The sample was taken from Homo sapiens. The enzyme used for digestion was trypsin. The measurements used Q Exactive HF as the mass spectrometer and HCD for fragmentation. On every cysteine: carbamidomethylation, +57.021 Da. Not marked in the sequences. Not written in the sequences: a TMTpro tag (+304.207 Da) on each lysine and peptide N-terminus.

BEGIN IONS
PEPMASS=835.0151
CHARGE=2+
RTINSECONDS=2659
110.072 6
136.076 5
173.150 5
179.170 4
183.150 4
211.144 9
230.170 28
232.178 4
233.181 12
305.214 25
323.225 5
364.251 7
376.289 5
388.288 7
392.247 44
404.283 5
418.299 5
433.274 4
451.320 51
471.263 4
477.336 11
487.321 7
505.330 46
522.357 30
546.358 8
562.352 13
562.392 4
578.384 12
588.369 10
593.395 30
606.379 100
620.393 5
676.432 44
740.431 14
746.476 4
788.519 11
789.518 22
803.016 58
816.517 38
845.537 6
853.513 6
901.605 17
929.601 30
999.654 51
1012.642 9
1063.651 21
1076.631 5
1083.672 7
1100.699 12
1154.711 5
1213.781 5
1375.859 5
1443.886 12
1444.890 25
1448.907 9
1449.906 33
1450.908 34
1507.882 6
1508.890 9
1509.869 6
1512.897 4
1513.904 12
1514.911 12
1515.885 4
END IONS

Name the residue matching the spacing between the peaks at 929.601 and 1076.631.
Spacing 147.030 -> methionine (M) with oxidation, residue mass 147.035.

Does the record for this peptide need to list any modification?
Yes: oxidation on M7.

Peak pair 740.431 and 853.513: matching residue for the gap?
The separation is 113.082, consistent with leucine or isoleucine (L/I) at residue mass 113.084.

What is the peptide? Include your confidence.
SLTPLIM(+15.99)AAK 99%

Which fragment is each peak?
ion	m/z
int. PL-CO	183.15
int. PL	211.14
intact tag	305.21
a1	364.25
b1	392.25
y1	451.32
int. PLIM(+15.99)	471.26
a2	477.34
b2-H2O	487.32
b2	505.33
y2	522.36
a3	578.38
b3-H2O	588.37
y3	593.40
b3	606.38
y4-CH4SO	676.43
y4	740.43
a5	788.52
y5-CH4SO	789.52
p-CH4SO++	803.02
b5	816.52
y5	853.51
a6	901.61
b6	929.60
y7-CH4SO	999.65
b7-CH4SO	1012.64
y7	1063.65
b7	1076.63
b8-CH4SO	1083.67
y8-CH4SO	1100.70
b9-CH4SO	1154.71
y9-CH4SO	1213.78

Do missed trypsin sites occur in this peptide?
Zero.

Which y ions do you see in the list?
y1, y2, y3, y4, y5 and y7.